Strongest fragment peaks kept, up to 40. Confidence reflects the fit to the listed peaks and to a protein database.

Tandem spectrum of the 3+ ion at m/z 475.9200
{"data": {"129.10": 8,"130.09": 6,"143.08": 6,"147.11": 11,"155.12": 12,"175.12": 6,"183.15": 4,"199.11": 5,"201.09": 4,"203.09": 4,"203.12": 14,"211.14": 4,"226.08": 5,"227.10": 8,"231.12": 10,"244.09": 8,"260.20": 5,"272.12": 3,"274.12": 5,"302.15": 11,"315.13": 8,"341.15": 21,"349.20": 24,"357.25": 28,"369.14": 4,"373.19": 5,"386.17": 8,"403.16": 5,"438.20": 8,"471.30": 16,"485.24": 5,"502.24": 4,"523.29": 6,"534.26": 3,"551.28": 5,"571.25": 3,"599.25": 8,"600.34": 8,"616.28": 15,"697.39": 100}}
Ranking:
  VMAAENIPENPLK (very strong)
Modified residues: none | Theoretical neutral mass: 1424.7334 Da | Backbone bonds with an ion: 11 of 12 | From protein: Signal transducer and activator of transcription 1-alpha/beta (STAT1, P42224) | Position in protein: 653-665 | Measured neutral mass: 1424.738 Da | Order not shown by the fragments: V1-M2
Assignments: 147.11 is y1; 260.20 is y2; 357.25 is y3; 471.30 is y4; 600.34 is y5; 697.39 is y6; 349.20 is y6^2; 231.12 is b2; 302.15 is b3; 373.19 is b4; 502.24 is b5; 616.28 is b6; 129.10 is y1-H2O; 130.09 is y1-NH3; 599.25 is b6-NH3; 203.12 is a2; 143.08 is internal AA; 183.15 is internal IP-CO; 199.11 is internal PE-CO; 201.09 is internal AE; 203.09 is internal MA; 211.14 is internal IP; 226.08 is internal EN-H2O; 227.10 is internal PE; 244.09 is internal EN; 272.12 is internal AAE; 274.12 is internal MAA; 315.13 is internal AEN; 341.15 is internal PEN; 386.17 is internal AAEN; 403.16 is internal MAAE; 438.20 is internal PENP; 551.28 is internal PENPL

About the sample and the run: Organism of origin: Homo sapiens. Digestion protease: trypsin. How were the ions fragmented? By HCD.